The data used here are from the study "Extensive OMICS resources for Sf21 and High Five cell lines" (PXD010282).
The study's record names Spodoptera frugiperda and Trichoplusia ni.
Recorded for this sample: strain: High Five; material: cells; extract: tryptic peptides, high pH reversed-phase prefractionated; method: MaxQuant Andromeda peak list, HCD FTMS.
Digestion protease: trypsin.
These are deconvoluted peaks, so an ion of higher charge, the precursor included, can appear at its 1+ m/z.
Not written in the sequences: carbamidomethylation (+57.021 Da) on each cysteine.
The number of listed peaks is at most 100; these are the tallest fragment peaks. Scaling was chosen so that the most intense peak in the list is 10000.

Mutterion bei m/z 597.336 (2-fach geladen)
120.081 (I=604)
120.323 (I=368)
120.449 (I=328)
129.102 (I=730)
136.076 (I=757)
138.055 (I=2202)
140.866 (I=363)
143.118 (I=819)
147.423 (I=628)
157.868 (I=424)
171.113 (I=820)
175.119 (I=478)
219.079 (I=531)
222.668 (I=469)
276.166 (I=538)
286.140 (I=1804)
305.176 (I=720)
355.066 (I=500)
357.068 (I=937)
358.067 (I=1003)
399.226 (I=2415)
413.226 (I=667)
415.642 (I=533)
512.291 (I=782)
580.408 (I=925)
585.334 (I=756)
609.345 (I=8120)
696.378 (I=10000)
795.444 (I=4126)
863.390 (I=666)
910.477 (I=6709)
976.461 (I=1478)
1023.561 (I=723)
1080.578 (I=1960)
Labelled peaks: 143.118 is a2 | 171.113 is b2 | 175.119 is y1 | 276.166 is y2 | 286.140 is internal-GLD | 305.176 is y5^2 | 399.226 is b4 | 413.226 is y3 | 512.291 is y4 | 585.334 is b6 | 609.345 is y5 | 696.378 is y6 | 795.444 is y7 | 910.477 is y8 | 1023.561 is y9 | 1080.578 is y10
ID: LGLDVSPVHTR
Confidence in the match: almost certain
Other possibilities: -
Calculated mass: 1192.6564 Da
Share of listed intensity explained: 76%
Bonds covered: 10 of 10
Precursor neutral mass: 1192.657 Da
Residues the ladder does not order: none